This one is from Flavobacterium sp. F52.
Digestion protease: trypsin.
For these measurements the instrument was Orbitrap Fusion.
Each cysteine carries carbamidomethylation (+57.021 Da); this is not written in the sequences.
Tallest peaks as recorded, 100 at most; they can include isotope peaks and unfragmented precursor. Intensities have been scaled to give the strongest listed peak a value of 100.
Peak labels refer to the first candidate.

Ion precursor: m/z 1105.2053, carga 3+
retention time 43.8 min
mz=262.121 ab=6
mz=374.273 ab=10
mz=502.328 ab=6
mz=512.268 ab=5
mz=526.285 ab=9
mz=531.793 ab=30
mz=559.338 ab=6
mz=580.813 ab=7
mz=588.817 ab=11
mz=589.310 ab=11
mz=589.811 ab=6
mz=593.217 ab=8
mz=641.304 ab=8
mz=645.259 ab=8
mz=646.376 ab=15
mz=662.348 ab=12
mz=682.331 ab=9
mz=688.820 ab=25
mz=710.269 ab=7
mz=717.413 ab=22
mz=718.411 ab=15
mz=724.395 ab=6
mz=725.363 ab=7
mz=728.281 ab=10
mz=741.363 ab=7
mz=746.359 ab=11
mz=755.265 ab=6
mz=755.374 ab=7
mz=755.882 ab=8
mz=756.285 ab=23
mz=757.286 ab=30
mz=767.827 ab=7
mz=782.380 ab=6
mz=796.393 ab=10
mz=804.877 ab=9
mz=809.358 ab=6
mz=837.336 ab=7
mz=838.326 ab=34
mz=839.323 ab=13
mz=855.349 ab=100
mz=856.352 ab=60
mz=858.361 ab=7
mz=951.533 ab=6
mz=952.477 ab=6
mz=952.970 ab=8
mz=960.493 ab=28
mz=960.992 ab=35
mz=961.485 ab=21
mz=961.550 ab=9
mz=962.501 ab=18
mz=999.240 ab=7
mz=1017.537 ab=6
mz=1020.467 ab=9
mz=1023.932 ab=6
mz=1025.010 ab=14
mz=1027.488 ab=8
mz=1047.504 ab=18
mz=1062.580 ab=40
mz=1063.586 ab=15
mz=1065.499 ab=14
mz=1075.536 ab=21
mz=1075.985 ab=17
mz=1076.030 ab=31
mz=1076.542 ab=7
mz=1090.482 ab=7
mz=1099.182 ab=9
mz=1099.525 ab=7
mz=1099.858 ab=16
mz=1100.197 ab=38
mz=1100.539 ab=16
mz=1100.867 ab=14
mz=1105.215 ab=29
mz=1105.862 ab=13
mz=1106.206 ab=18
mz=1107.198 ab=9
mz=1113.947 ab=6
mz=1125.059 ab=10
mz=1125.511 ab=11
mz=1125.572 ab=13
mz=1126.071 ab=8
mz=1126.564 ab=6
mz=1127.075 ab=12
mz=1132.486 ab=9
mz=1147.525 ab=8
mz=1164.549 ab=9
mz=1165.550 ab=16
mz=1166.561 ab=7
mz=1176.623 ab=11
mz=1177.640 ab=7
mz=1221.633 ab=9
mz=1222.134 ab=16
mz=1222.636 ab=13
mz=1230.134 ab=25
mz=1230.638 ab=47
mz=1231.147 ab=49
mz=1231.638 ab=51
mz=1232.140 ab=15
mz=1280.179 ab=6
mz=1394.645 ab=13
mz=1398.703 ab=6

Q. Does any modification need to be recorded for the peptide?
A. None to report.

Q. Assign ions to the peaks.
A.
y4 502.328
y5 559.338
y6 646.376
y7 717.413
y10 1062.580
y10 2+ 531.793
y11 1176.623
y11 2+ 588.817
y12 2+ 662.348
y14 2+ 755.374
y18 2+ 960.493
y19 2+ 1025.010
y20 2+ 1075.536
y21 2+ 1125.059
y23 2+ 1230.134
b5 593.217
b6 756.285
b7 855.349
b9 1065.499
b10 1164.549
b12 1394.645
y23-NH3 2+ 1221.633
b7-H2O 837.336
b7-NH3 838.326
b10-NH3 1147.525
precursor 3+ 1105.215
y7 isotope 718.411
y14 2+ isotope 755.882
b7-NH3 isotope 839.323
b7 isotope 856.352
y18 2+ isotope 960.992
y18 2+ 2nd isotope 961.485
y10 isotope 1063.586
y20 2+ isotope 1076.030
y23-NH3 2+ isotope 1222.134
y23-NH3 2+ 2nd isotope 1222.636
y23 2+ isotope 1230.638
y23 2+ 2nd isotope 1231.147
y23 2+ 3rd isotope 1231.638

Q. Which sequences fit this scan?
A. {"EYADNYVPIVTEPVVDEGFNPTFASGELLK": "99%"}

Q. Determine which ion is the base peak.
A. At m/z 855.349: b7, corresponding to the first 7 residues (EYADNYV), charge 1+.